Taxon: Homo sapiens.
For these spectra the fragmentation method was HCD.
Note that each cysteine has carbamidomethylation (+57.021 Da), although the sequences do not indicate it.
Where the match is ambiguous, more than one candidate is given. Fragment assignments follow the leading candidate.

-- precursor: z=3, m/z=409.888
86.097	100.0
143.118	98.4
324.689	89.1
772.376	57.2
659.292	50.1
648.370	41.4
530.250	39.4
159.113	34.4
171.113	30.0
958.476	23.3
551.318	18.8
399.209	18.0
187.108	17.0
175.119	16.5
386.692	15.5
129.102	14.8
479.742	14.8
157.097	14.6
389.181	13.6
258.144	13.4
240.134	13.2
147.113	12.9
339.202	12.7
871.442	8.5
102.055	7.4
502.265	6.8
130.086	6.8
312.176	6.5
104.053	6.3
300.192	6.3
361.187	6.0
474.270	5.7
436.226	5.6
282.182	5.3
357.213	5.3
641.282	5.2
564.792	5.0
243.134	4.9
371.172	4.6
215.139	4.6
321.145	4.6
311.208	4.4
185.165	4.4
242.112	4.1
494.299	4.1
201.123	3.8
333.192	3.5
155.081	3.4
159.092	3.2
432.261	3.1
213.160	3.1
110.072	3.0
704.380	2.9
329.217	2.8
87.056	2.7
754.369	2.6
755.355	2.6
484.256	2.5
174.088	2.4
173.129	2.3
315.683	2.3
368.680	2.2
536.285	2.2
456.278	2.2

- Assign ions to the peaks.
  [(175.119, "y1 +R"), (312.176, "y2 +H"), (399.209, "y3 +S"), (530.250, "y4 +M"), (659.292, "y5 +E"), (772.376, "y6 +L"), (386.692, "y6++"), (871.442, "y7 +V"), (436.226, "y7++"), (958.476, "y8 +S"), (479.742, "y8++"), (536.285, "y9++ +I"), (564.792, "y10++ +G"), (157.097, "b2 +VG"), (357.213, "b4 +IS"), (456.278, "b5 +V"), (641.282, "y5-H2O"), (321.145, "y5-H2O++"), (754.369, "y6-H2O"), (755.355, "y6-NH3"), (339.202, "b4-H2O"), (129.102, "a2"), (329.217, "a4"), (143.118, "internal GI-CO"), (159.113, "internal SV-CO"), (171.113, "internal GI"), (173.129, "internal IS-CO"), (185.165, "internal VL-CO"), (187.108, "internal SV"), (201.123, "internal IS"), (213.160, "internal VL"), (215.139, "internal LE-CO"), (240.134, "internal GIS-H2O"), (243.134, "internal LE"), (258.144, "internal GIS"), (282.182, "internal ISV-H2O"), (300.192, "internal ISV"), (86.097, "Imm-L/I"), (102.055, "Imm-E"), (104.053, "Imm-M"), (110.072, "Imm-H")]

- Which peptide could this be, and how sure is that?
  VGISVLEMSHR, 0.99

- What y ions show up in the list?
  y1, y2, y3, y4, y5, y6, y7, y8, y9 and y10.

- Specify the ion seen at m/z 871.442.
  The m/z 871.442 peak is y7, meaning the last 7 residues (VLEMSHR), charge 1+.

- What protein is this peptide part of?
  Phosphoserine aminotransferase (PSAT1, Q9Y617), residues 35 to 45.

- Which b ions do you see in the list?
  b2, b4 and b5.